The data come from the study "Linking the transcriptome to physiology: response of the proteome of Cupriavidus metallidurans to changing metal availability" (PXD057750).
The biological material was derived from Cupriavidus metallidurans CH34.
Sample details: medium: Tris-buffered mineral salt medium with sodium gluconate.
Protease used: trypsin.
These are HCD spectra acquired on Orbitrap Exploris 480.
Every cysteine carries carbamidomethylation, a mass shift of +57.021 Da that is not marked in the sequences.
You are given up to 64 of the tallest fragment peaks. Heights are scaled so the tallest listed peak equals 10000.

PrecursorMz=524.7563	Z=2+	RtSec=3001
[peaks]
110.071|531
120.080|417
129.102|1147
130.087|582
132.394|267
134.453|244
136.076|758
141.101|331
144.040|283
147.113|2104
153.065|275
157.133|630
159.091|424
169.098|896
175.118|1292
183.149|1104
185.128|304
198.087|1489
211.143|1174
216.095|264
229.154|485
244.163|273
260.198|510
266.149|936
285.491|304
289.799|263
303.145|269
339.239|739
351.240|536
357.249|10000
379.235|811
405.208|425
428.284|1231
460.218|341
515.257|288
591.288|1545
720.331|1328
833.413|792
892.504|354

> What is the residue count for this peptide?
9 residues.

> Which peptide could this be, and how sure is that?
1. GSALEWTER - very strong

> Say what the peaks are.
159.091 = immonium W; 175.118 = y1; 198.087 = b3-H2O; 216.095 = b3; 405.208 = y3; 591.288 = y4; 720.331 = y5; 833.413 = y6

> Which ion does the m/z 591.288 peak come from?
The ion y4 accounts for m/z 591.288: the last 4 residues (WTER), charge 1+.

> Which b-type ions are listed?
b3.

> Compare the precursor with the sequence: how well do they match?
theoretical_mz=524.7565; error=-0.5 ppm.

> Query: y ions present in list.
y1, y3, y4, y5 and y6.